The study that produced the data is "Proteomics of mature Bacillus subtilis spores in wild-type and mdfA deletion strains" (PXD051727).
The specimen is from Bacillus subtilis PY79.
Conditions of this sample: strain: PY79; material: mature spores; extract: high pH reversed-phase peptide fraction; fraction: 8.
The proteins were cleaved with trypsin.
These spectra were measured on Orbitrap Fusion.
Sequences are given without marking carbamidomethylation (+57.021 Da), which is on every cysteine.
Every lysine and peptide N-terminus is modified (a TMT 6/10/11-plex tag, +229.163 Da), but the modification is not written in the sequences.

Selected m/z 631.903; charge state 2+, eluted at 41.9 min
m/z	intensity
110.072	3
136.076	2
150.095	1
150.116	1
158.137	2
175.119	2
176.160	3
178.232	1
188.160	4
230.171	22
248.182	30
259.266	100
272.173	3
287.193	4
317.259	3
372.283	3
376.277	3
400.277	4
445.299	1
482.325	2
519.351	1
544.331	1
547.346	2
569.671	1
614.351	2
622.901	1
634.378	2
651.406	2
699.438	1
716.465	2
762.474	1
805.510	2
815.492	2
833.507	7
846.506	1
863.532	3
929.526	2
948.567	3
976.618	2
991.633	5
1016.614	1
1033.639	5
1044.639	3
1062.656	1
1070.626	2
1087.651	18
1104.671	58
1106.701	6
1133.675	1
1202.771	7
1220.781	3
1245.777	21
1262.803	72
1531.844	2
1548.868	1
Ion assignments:
175.119  y1
230.171  intact tag
272.173  y2
287.193  b1
372.283  a2
400.277  b2
519.351  a3
547.346  b3
622.901  precursor-H2O 2+
634.378  b4
699.438  y4-NH3
716.465  y4
846.506  y5-NH3
863.532  y5
976.618  y6
991.633  b5
1262.803  precursor
Candidates:
#1 GLFSKPR - very likely
Modified residues: only the fixed ones; Molecular formula: C53[13C]8H101N13[15N]2O13; Bond coverage: 6 of 6; Protein match: Cell shape-determining protein Mbl (mbl, P39751); Location: 91-97; Organism: Bacillus subtilis; Observed mass: 1261.791 Da; Order not fixed by the main ion series: none